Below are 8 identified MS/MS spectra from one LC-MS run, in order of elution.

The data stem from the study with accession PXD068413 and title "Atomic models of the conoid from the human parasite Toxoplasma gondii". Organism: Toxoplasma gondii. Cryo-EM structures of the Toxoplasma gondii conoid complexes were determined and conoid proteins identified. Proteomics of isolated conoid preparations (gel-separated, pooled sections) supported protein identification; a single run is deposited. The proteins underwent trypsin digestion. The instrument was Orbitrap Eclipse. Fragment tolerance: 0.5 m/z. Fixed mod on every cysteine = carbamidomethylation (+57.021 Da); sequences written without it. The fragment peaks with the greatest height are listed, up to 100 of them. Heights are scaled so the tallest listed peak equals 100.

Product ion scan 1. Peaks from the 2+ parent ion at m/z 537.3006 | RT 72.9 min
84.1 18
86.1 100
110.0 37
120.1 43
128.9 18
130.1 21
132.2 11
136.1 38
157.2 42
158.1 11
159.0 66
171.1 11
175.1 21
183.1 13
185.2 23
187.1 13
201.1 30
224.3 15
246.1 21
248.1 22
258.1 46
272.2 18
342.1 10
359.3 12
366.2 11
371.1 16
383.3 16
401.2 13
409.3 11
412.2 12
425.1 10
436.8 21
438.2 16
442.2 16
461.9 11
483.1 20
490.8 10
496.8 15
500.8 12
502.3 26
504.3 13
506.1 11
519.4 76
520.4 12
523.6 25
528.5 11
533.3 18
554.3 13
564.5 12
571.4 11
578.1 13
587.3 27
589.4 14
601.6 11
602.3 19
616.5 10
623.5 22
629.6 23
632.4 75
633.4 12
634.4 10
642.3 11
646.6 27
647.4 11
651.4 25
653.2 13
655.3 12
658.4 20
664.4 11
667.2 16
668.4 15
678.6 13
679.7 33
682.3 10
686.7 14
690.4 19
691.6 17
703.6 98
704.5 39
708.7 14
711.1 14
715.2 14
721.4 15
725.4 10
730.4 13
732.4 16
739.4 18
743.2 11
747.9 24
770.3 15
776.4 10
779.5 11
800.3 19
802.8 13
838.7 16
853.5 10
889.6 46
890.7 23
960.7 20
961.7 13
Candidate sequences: {"LAWAICALR": 0.99}
Interpreted peaks:
703.6  y6
519.4  y4
632.4  y5
159.0  imm W
889.6  y7
157.2  a2 or y1-H2O
704.5  y6 13C
890.7  y7 13C
185.2  b2
175.1  y1
960.7  y8
961.7  y8 13C
359.3  y3
520.4  y4 13C
633.4  y5 13C
528.5  precursor-H2O^2

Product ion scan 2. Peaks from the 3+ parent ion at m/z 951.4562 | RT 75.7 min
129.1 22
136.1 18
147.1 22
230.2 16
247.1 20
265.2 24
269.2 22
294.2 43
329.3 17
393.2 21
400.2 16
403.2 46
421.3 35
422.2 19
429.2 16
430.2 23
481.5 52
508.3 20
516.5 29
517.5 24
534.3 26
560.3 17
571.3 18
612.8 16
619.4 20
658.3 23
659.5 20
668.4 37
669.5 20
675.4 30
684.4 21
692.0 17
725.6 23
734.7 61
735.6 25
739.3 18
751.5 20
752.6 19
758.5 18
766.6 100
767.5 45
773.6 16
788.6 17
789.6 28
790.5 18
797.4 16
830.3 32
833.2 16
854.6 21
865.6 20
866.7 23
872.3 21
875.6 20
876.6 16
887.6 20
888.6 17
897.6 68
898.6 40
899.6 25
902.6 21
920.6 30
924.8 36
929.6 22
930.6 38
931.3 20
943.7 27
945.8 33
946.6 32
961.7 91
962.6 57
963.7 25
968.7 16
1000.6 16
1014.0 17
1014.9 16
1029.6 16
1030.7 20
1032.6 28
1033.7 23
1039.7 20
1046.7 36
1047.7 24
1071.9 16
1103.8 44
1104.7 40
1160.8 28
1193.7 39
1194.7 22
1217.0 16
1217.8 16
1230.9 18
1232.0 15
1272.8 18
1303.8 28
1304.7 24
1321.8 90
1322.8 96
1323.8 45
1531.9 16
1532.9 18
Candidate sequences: {"EYQIIDHFFQPGNCAAPLKDDVM[Oxidation]K": 0.99}
Interpreted peaks:
766.6  y14^2
961.7  y8
1321.8  b10
962.6  y8 13C
481.5  y8^2
403.2  b3-H2O
1103.8  y10 or y19^2
294.2  y2
1193.7  b9
421.3  b3
945.8  precursor-H2O^3
830.3  y15^2
1303.8  b10-H2O
1032.6  y9
943.7  y8-H2O
534.3  b4
265.2  a2
1033.7  y9 13C
866.7  b14-H2O^2
147.1  y1
1194.7  b9 13C
393.2  y3 or a3
751.5  y6
508.3  y4
875.6  b14^2
136.1  imm Y
1532.9  y14 13C
1230.9  b21^2
1029.6  b8-NH3
1531.9  y14
1217.0  y21^2

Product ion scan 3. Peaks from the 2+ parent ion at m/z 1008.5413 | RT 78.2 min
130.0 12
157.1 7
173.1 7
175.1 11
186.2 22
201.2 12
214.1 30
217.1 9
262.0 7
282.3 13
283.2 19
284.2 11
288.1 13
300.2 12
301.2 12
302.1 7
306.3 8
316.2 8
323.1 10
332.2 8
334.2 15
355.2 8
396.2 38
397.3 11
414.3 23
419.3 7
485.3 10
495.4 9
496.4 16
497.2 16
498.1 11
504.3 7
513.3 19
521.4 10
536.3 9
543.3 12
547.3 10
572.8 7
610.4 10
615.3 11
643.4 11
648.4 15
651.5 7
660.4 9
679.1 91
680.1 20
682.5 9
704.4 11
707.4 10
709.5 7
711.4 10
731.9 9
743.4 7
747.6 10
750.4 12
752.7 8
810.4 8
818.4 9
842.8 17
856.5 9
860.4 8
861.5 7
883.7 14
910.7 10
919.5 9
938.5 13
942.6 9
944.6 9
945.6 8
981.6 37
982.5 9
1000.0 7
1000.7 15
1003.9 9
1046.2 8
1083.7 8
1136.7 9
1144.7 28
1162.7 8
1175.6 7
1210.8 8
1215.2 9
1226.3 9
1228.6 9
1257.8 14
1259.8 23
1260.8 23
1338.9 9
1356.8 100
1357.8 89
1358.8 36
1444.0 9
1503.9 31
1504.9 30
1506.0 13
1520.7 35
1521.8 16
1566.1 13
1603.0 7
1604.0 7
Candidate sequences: {"NVSLVFPPGSVTAVTGASGAGK": 0.99}
Interpreted peaks:
1356.8  y16
679.1  y16^2
1357.8  y16 13C
396.2  b4-H2O
981.6  b10-NH3
1503.9  y17
214.1  b2
1504.9  y17 13C
1259.8  y15
414.3  b4
186.2  a2 or y2-H2O
283.2  b3-H2O
513.3  b5
496.4  b5-NH3
648.4  y8
301.2  b3
643.4  b6-NH3
747.6  y9
485.3  a5
547.3  y7
495.4  b5-H2O
982.5  b10-NH3 13C
919.5  y11
660.4  b6
818.4  y10
752.7  y17^2
1162.7  y14
332.2  y4
1603.0  y18
572.8  y14-H2O^2
743.4  y17-H2O^2
419.3  y5
1604.0  y18 13C

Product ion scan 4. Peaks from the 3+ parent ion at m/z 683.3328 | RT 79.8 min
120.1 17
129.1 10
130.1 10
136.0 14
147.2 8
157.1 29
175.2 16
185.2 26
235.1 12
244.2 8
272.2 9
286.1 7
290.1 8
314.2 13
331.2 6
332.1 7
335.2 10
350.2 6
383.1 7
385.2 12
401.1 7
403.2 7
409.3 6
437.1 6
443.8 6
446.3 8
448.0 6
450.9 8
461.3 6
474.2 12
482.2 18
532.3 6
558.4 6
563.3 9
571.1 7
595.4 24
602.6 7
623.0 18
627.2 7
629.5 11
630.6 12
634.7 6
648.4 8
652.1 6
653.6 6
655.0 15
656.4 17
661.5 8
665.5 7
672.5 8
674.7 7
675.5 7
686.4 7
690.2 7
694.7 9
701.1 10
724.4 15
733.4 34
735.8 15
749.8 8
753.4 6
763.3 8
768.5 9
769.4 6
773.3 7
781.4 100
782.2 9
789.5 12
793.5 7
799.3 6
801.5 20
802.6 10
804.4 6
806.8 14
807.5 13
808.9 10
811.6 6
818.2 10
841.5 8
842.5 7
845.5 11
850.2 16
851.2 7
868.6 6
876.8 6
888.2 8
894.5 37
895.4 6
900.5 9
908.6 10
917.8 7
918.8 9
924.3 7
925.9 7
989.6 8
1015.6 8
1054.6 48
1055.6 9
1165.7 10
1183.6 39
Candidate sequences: {"DSM[Oxidation]SFGVFM[Oxidation]NVENGLLKK": 0.99}
Interpreted peaks:
733.4  y13^2
801.5  y7
120.1  imm F
850.2  y15^2
175.2  a2
655.0  y11^2
806.8  y14^2
130.1  y1-NH3
129.1  y1-H2O
802.6  y7 13C
900.5  y8
450.9  y8^2
672.5  y6
147.2  y1
332.1  b3-H2O
350.2  b3
558.4  y5
437.1  b4

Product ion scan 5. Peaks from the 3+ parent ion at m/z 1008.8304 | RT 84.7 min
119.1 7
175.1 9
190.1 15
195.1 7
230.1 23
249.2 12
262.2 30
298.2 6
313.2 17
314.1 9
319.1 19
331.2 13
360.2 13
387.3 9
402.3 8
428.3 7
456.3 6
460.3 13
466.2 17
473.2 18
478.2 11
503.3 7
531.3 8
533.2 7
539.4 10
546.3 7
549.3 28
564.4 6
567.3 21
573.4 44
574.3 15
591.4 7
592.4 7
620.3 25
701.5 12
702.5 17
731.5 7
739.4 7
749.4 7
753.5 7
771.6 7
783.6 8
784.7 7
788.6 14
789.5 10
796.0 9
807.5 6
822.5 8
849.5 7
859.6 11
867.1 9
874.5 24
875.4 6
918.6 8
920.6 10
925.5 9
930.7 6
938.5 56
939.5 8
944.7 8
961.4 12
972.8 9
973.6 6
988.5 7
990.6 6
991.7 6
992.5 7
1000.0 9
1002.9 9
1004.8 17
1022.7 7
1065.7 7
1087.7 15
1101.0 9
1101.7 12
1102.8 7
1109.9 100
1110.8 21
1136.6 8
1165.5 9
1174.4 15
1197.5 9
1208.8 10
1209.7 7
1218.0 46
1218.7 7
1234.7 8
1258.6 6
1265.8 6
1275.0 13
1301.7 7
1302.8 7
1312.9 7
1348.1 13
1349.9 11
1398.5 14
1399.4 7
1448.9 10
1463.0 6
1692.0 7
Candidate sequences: {"TQTFISEPLSATGNEFAEELASKPVDSR": 0.99}
Interpreted peaks:
1109.9  y21^2
1218.0  y23^2
573.4  y5
262.2  y2
230.1  b2
313.2  b3-H2O
1004.8  y19^2
1174.4  y22^2
1398.5  y26^2
788.6  y7
331.2  b3
1275.0  b24^2
460.3  b4-H2O
360.2  y3-NH3
1348.1  y25^2
1101.7  y10
961.4  y18^2
701.5  y6
859.6  y8
478.2  b4
1208.8  y23-H2O^2
1448.9  y13
1002.9  precursor-H2O^3
925.5  y17^2
175.1  y1
1301.7  y12
1692.0  y15
1102.8  y10 13C
1302.8  y12 13C
591.4  b5
807.5  b7
1258.6  b12-H2O

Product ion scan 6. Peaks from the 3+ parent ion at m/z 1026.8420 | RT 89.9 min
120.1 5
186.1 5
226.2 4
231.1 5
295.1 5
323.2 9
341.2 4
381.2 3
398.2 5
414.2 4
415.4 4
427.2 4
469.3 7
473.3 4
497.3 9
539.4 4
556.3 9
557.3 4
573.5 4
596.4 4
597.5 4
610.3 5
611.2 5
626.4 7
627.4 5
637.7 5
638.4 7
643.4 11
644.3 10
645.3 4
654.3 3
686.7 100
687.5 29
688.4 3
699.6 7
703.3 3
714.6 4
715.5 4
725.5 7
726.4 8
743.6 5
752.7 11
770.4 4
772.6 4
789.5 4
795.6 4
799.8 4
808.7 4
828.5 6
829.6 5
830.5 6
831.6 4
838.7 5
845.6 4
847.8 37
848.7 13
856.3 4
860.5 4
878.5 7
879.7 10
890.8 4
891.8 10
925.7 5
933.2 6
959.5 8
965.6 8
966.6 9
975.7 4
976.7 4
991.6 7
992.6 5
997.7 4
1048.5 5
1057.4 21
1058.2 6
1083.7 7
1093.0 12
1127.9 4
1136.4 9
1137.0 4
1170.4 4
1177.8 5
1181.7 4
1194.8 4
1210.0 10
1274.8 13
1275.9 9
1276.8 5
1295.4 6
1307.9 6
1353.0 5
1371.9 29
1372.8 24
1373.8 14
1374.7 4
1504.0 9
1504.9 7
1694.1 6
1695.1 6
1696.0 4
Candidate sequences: {"EVNAETVSPIEESPGPAPPWYNAAVGAVAR": 0.98}
Interpreted peaks:
686.7  y13^2
847.8  y17^2
1371.9  y13
1372.8  y13 13C
1274.8  y12
643.4  y7
1275.9  y12 13C
726.4  b7-NH3
725.5  b7-H2O
991.6  y10
1695.1  y17 13C
1694.1  y17
830.5  b8
828.5  y9
743.6  b7
1177.8  y11
992.6  y10 13C
473.3  y5
414.2  b4
714.6  y8
831.6  b8 13C

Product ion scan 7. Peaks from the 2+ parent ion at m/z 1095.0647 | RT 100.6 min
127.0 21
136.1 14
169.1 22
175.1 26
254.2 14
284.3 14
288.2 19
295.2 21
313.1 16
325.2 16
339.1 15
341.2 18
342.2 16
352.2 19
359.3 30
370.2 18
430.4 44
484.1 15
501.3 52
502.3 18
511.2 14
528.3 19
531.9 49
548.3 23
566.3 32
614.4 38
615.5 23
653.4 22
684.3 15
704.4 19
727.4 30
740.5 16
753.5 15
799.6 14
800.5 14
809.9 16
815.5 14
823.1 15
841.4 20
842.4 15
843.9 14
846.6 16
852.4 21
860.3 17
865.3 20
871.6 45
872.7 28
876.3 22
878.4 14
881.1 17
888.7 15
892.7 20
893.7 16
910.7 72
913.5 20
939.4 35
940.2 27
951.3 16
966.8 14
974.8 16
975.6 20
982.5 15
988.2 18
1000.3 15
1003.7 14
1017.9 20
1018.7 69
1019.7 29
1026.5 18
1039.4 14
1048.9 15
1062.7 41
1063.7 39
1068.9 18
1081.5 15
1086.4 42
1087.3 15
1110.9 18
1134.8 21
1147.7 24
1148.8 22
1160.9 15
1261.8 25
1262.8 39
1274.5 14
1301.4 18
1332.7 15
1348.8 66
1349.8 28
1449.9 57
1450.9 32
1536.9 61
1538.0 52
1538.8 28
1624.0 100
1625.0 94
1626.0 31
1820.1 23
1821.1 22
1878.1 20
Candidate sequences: {"GPSAGPVSSTSNEFGSLLAAALR": 0.99}
Interpreted peaks:
1624.0  y16
1625.0  y16 13C
910.7  y18^2
1018.7  y10
1348.8  y13
1536.9  y15
1449.9  y14
501.3  y5
1538.0  y15 13C
871.6  y9
430.4  y4
1086.4  precursor-H2O^2
614.4  y6
939.4  y19^2
1450.9  y14 13C
566.3  b7
359.3  y3
727.4  y7
1019.7  y10 13C
1349.8  y13 13C
872.7  y9 13C
175.1  y1
1261.8  y12
1147.7  y11
1820.1  y18
548.3  b7-H2O
1821.1  y18 13C
653.4  b8
127.0  a2
295.2  b4-H2O
841.4  b10
288.2  y2
352.2  b5-H2O
502.3  y5 13C
370.2  b5
740.5  b9
974.8  y20^2
313.1  b4

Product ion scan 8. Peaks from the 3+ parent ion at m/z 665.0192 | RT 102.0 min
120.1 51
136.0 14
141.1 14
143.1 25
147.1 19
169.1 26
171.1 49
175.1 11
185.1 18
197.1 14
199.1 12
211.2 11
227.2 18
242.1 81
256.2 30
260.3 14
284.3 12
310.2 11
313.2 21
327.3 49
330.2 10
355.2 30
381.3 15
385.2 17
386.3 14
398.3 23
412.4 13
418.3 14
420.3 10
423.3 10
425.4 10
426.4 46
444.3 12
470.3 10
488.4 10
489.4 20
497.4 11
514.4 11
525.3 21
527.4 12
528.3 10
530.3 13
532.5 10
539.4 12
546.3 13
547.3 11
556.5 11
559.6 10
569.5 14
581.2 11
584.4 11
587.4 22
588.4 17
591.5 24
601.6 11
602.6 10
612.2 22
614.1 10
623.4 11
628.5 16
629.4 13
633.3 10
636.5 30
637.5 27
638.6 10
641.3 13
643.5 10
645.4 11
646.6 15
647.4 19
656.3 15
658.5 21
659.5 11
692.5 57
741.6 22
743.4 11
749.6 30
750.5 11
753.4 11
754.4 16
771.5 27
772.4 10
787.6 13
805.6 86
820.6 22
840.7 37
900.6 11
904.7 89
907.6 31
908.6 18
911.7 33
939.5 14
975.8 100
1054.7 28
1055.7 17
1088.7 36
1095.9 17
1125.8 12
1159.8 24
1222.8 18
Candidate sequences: {"QNSQEALPAFSALFATVAK": 0.99}
Interpreted peaks:
120.1  imm F
907.6  y9
636.5  y6
749.6  y7
1054.7  y10
771.5  b7
587.4  b5 or b11^2
612.2  y12^2
820.6  y8
313.2  b3-NH3
489.4  y5
147.1  y1
908.6  y9 13C
1222.8  y12
1055.7  y10 13C
418.3  y4
939.5  b9
641.3  b6-NH3
1125.8  y11
750.5  y7 13C
772.4  b7 13C
330.2  b3
470.3  b9^2